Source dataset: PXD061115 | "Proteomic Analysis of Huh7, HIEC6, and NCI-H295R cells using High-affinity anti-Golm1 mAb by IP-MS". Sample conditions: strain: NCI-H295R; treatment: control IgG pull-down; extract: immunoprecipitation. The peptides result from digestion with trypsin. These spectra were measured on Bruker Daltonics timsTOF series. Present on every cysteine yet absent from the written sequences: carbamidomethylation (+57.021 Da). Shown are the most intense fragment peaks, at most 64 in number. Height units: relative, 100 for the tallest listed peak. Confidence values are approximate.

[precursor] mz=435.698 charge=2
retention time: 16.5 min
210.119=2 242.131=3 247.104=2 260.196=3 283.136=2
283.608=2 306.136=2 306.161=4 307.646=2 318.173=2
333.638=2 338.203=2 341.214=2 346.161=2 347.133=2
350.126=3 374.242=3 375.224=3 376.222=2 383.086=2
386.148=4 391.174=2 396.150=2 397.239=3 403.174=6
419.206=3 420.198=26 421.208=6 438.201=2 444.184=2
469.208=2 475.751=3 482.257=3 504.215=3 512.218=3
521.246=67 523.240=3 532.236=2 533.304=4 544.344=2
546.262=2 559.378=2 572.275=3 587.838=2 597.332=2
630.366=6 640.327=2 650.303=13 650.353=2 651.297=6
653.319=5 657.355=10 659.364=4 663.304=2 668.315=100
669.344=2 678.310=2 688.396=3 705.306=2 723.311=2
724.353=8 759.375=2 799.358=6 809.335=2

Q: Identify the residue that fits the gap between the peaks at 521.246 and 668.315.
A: The step is 147.069; phenylalanine (F) has residue mass 147.068 and matches it.

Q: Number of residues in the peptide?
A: Its length is 8 residues.

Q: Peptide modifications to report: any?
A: Negative.

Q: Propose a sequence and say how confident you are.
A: AMFTGGMR 0.99

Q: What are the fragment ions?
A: 306.161 = y2+ | 346.161 = y3-NH3+ | 391.174 = y7-H2O++ | 403.174 = y4-NH3+ | 420.198 = y4+ | 504.215 = y5-NH3+ | 521.246 = y5+ | 650.303 = y6-H2O+ | 651.297 = y6-NH3+ | 668.315 = y6+ | 799.358 = y7+

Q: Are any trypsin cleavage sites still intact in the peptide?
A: There are none.

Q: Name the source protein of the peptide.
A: Kelch-like protein 26 (KLHL26, Q53HC5), residues 90 to 97.

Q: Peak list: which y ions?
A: y2, y4, y5, y6 and y7.